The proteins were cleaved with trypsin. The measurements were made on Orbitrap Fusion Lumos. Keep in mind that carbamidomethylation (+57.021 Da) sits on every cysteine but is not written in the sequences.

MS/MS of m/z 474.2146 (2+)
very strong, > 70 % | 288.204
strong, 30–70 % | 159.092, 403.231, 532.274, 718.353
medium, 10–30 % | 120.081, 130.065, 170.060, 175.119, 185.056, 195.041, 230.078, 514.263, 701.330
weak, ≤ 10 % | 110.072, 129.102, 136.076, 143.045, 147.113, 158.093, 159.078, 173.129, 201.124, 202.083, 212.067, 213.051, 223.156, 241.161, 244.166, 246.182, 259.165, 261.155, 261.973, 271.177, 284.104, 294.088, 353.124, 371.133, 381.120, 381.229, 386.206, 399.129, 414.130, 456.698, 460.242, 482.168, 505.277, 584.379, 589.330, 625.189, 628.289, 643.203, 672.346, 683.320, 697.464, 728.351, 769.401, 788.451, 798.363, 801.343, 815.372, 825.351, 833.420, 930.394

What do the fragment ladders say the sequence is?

Precursor (2+) at m/z 474.2146: neutral mass 946.415 Da.

y series, read from the C-terminus, starting from water plus a proton (19.018):
y1 175.119: +156.101 = R
y2 288.204: +113.085 = L/I
y3 403.231: +115.027 = D
y4 532.274: +129.043 = E
y5 718.353: +186.079 = W
The gap from the last y ion to the whole peptide (MH+) is 229.07, which corresponds to a gap that may be D + N (this step gives no order)

Result: (229.07 Da)WEDLR, incomplete where a mass is shown. L stands for leucine or isoleucine, which have the same mass.

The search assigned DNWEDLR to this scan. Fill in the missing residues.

229.07 = DN (calculated 229.070)
The peptide's calculated mass is 946.414 Da.

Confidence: 99%
What each peak is: y1-NH3 at 158.093, imm. W at 159.092, y1 at 175.119, a2 at 202.083, b2-H2O at 212.067, b2-NH3 at 213.051, b2 at 230.078, y2-NH3 at 271.177, y2 at 288.204, y3-NH3 at 386.206, b3-NH3 at 399.129, y3 at 403.231, y4-H2O at 514.263, y4 at 532.274, b5-NH3 at 643.203, y5-NH3 at 701.330, y5 at 718.353, y6-NH3 at 815.372